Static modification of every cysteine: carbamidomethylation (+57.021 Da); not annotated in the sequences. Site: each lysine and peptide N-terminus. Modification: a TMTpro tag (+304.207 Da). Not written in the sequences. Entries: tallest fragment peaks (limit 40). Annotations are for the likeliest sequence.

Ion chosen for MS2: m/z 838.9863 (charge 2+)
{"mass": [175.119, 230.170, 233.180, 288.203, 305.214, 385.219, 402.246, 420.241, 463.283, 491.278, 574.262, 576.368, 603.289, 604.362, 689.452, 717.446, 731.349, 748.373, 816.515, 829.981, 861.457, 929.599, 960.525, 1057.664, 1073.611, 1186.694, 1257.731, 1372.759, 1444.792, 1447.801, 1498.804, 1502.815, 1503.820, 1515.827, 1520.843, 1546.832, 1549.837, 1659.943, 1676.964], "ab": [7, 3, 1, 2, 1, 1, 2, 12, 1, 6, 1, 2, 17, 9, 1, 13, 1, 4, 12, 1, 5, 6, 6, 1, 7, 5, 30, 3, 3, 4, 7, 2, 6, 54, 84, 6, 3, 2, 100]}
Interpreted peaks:
m/z 175.119: y1 +R
m/z 288.203: y2 +I
m/z 402.246: y3 +N
m/z 748.373: y5 +QW[Dioxidation]
m/z 861.457: y6 +I
m/z 960.525: y7 +V
m/z 1073.611: y8 +L
m/z 1186.694: y9 +L
m/z 1257.731: y10 +A
m/z 420.241: b1 +D
m/z 491.278: b2 +A
m/z 604.362: b3 +L
m/z 717.446: b4 +L
m/z 816.515: b5 +V
m/z 929.599: b6 +I
m/z 1057.664: b7 +Q
m/z 385.219: y3-NH3
m/z 603.289: y4-NH3
m/z 731.349: y5-NH3
m/z 463.283: a2
m/z 576.368: a3
m/z 689.452: a4
m/z 829.981: precursor-H2O^2
m/z 1676.964: precursor
m/z 574.262: internal IQW[Dioxidation]N
m/z 305.214: intact tag
Peptide matches:
1. DALLVIQW[Dioxidation]NIR - high, 90%
Calculated mass: 1675.9582 Da
Precursor error: -0.1 ppm
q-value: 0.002
Protein match: Myosin heavy chain, cardiac muscle isoform isoform X3 (LOC103050634, A0A9F2QWV4)
Location: 899-909
Protein's organism: Python bivittatus
Stretches of unproven order: none

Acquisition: Material from Python bivittatus was analysed. The sample: material: heart ventricle tissue; mixed: pooled feeding timepoints (TMT multiplex). The digest was prepared with trypsin. MS/MS acquired on Q Exactive HF-X. Where isotope peaks gave a fragment's charge, it was converted to its singly charged m/z.